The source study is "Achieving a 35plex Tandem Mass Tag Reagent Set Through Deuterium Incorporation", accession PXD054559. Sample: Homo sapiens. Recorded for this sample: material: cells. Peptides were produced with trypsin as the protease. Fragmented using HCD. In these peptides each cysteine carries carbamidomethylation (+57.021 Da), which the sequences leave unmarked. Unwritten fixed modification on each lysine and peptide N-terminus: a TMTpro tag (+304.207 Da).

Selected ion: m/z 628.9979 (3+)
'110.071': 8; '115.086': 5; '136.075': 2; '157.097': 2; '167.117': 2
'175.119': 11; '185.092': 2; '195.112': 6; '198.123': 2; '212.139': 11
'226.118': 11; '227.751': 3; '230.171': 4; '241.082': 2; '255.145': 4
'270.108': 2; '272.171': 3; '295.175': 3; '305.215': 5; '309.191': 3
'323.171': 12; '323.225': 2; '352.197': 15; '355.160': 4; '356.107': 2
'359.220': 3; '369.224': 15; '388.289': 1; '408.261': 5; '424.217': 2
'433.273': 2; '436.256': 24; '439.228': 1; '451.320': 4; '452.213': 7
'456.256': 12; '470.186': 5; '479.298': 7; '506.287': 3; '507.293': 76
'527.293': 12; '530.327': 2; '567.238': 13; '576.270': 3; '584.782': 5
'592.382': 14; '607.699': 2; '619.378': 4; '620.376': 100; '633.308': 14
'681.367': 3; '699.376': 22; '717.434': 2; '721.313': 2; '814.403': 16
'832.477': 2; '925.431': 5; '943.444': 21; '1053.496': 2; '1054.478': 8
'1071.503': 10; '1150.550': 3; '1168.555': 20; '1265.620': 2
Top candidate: MALPPQEDATASPPR
Match confidence: near certain, 99%
Protein match: Serine/arginine repetitive matrix protein 2 (SRRM2, Q9UQ35) | Species: Homo sapiens | Precursor neutral mass: 1883.972 Da | Order not fixed by the main ion series: A9-T10
Fragment ions:
- 620.376: b3
- 507.293: b2
- 436.256: b1
- 699.376: y7
- 943.444: y9
- 1168.555: y11
- 814.403: y8
- 369.224: y3
- 352.197: y3-NH3
- 592.382: a3
- 633.308: y12²⁺
- 567.238: internal PPQED
- 527.293: y5
- 456.256: y4
- 323.171: internal PPQ
- 175.119: y1
- 226.118: internal PQ
- 1071.503: y10
- 1054.478: y10-NH3
- 479.298: a2
- 452.213: internal PPQE
- 195.112: internal PP
- 408.261: a1
- 305.215: whole tag
- 470.186: internal PQED
- 584.782: y11²⁺
- 925.431: y9-H2O
- 355.160: internal PQE
- 255.145: y2-NH3
- 272.171: y2
- 681.367: y7-H2O
- 1150.550: y11-H2O
- 576.270: y11-NH3²⁺
- 1053.496: y10-H2O
- 167.117: internal PP-CO
- 198.123: internal PQ-CO
- 1265.620: y12
- 185.092: internal SP
- 157.097: internal SP-CO
- 717.434: b4
- 439.228: y4-NH3